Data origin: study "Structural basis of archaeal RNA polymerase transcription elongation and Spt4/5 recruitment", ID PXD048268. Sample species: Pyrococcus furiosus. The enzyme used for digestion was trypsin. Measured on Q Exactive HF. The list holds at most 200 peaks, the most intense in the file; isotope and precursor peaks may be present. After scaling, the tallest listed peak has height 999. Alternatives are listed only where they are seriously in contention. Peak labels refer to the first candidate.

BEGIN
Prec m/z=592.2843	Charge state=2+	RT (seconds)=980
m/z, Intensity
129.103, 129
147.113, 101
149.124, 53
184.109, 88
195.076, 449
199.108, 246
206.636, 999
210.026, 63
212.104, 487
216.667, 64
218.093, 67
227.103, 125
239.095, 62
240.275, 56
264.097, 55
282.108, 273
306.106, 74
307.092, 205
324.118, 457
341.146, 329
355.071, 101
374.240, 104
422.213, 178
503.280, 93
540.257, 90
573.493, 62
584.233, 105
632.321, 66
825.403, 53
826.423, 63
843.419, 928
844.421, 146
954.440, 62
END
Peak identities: 147.113: y1 | 374.240: y3 | 503.280: y4 | 632.321: y5 | 843.419: y7 | 422.213: y7^2 | 212.104: b2 | 341.146: b3 | 129.103: y1-H2O | 825.403: y7-H2O | 954.440: y8-H2O | 195.076: b2-NH3 | 324.118: b3-NH3 | 184.109: a2 | 199.108: int(PE-CO) | 227.103: int(PE) | 584.233: int(PNEEN) | 844.421: y7 iso1
Top hit: NPEPNEENLK
Confidence in the match: 99%
Runners-up: -
PTMs: none | Formula: C49H78N14O20 | Precursor mass error: +2.0 ppm | Cleavages seen: 6 of 9 | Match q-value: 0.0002 | Protein match: Phospho-sugar mutase (PF0588, Q8U383) | Position in protein: 216-225 | Measured neutral mass: 1182.554 Da | Order taken from the database: N1-P2, P4-N5, N8-L9